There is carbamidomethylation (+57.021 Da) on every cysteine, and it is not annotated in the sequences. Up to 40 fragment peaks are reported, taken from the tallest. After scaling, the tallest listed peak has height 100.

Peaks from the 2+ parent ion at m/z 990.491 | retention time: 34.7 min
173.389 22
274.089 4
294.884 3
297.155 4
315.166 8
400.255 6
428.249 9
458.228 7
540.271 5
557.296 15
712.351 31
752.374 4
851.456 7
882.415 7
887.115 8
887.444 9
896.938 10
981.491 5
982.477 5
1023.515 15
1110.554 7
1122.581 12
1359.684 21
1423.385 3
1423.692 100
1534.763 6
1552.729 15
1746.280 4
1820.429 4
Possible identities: {"VTNIEPGM(ox)VGDTEFSLVR": 0.90}
Mods: oxidation on M8 | Chemical formula: C85H138N22O30S | Share of listed intensity explained: 67% | Bonds covered: 6 of 17 | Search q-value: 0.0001 | Protein: NADP-dependent 3-hydroxy acid dehydrogenase YdfG (ydfG, A0A0D8FRX9) | Species: Ferrimicrobium acidiphilum
Peaks accounted for:
  851.46 y7
  1023.52 y9
  1122.58 y10
  1423.69 y13
  712.35 y13++
  1552.73 y14
  315.17 b3
  428.25 b4
  557.30 b5
  297.16 b3-H2O
  540.27 b5-NH3
  400.26 a4
  981.49 precursor-H2O++
  458.23 int TNIE

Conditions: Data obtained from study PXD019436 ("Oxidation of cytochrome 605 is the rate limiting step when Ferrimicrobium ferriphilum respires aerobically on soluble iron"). The sample analysed here came from Ferrimicrobium acidiphilum DSM 19497. Sample conditions: run type: fraction series; strain: DSM 19497; material: cells; fraction: basic reverse phase fraction 09. The proteins underwent trypsin digestion. The peptide ions were fragmented by HCD; the mass spectrometer was Orbitrap Fusion.